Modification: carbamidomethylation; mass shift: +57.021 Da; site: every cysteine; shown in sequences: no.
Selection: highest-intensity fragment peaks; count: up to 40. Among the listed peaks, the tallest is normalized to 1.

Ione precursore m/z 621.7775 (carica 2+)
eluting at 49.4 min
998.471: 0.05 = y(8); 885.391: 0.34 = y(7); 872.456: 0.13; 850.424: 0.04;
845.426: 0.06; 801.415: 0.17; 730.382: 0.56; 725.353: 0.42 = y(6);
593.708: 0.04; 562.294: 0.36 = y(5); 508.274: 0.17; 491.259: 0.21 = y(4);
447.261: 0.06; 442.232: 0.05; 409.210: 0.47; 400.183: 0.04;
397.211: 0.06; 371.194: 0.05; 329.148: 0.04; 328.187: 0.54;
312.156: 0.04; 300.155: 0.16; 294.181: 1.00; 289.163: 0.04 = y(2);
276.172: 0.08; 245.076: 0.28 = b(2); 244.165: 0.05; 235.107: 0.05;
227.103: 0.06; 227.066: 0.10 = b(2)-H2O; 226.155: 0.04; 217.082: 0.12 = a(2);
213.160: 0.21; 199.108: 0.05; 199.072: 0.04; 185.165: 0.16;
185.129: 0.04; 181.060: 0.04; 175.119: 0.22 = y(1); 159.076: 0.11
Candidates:
  EDICYATTNR	fairly confident
Calculated monoisotopic mass: 1241.5347 Da; Explained intensity: 32%; Backbone bonds with an ion: 7 of 9; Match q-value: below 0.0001; Species: Ruegeria pomeroyi; Residues the ladder does not order: E1-D2
Probable co-eluting peptide: ADLAAAPGTAASAR, 2+, precursor 621.83. Ions: 300.155 is b(3), 371.194 is b(4), 442.232 is b(5), 730.382 is y(8), 801.415 is y(9), 872.456 is y(10)

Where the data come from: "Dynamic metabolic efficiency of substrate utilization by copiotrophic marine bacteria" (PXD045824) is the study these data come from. Species in the dataset: Alteromonas macleodii and Ruegeria pomeroyi DSS-3. The digesting enzyme was trypsin. Run on Orbitrap Fusion.